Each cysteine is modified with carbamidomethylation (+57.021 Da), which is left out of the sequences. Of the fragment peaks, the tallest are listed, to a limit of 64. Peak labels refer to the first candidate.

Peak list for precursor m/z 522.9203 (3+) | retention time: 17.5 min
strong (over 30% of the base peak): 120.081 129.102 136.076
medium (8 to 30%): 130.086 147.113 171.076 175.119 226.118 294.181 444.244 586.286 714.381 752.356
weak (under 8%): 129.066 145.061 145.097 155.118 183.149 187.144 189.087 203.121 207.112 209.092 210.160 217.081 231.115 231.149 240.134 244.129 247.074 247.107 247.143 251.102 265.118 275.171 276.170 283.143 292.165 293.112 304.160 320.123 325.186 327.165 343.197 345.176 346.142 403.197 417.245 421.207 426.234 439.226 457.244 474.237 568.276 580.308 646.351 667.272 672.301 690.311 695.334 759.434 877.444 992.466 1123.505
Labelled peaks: y1 at 147.113, y2 at 294.181, y3 at 457.244, y4 at 586.286, y5 at 714.381, y6 at 877.444, y6++ at 439.226, y7 at 992.466, y8 at 1123.505, b2 at 217.081, b3 at 345.176, b4 at 444.244, b6 at 690.311, y1-H2O at 129.102, y1-NH3 at 130.086, y2-H2O at 276.170, y4-H2O at 568.276, b3-H2O at 327.165, b4-H2O at 426.234, b6-H2O at 672.301, a2 at 189.087, internal VM-CO at 203.121, internal VM at 231.115, internal DK at 244.129, internal MD at 247.074, internal EY-CO at 265.118, internal YK at 292.165, internal EY at 293.112, internal DKV at 343.197, internal VMD at 346.142, internal YKE-H2O at 403.197, internal YKE at 421.207, internal DKVM at 474.237, imm F at 120.081, imm Y at 136.076
Best match: TDKVMDYKEYFK
Reliability: high, 99%
Formula: C72H107N15O22S; Calculated mass: 1565.7436 Da; Precursor error: -2.9 ppm; Explained intensity: 77%; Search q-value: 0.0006; Organism: Kuenenia stuttgartiensis; Precursor neutral mass: 1565.739 Da; Order taken from the database: T1-D2

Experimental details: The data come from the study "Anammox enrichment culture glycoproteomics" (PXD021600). Organisms in this study: Candidatus Kuenenia stuttgartensis and Candidatus Brocadia sapporoensis. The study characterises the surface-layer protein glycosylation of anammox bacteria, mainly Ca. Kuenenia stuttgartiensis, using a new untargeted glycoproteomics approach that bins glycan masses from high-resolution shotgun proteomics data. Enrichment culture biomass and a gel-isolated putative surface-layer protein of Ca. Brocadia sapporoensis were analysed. Sample details: material: enrichment culture biomass. The enzyme used for digestion was trypsin. The spectra come from Q Exactive, and fragmentation was by HCD.